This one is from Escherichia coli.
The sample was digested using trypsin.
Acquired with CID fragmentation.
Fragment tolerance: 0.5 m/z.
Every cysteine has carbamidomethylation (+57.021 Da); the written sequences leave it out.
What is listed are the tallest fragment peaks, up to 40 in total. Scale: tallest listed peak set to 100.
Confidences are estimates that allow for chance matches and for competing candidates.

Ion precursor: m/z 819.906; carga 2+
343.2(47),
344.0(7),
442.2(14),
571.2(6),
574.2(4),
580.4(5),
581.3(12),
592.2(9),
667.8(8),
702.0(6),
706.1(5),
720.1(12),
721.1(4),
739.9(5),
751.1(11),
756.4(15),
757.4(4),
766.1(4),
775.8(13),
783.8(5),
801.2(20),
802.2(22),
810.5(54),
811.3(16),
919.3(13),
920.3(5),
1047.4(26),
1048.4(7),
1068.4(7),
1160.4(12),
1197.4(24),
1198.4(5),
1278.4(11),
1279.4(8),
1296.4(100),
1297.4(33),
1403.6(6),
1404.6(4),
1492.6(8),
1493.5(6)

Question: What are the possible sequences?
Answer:
1. VTDYLQM(+31.99)GQEVPVK (90%)

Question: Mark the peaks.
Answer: y3 = 343.2; y4 = 442.2; y5 = 571.2; y7 = 756.4; y8 = 919.3; y9 = 1047.4; y10 = 1160.4; y10^2 = 581.3; b5 = 592.2; b9 = 1068.4; b10 = 1197.4; b11 = 1296.4; b13 = 1492.6; b5-18 = 574.2; b11-18 = 1278.4; b6 or y12^2 = 720.1; precursor-18^2 = 810.5; y7 isotope = 757.4; y8 isotope = 920.3; y9 isotope = 1048.4; b10 isotope = 1198.4; b11-18 isotope = 1279.4; b11 isotope = 1297.4; b13 isotope = 1493.5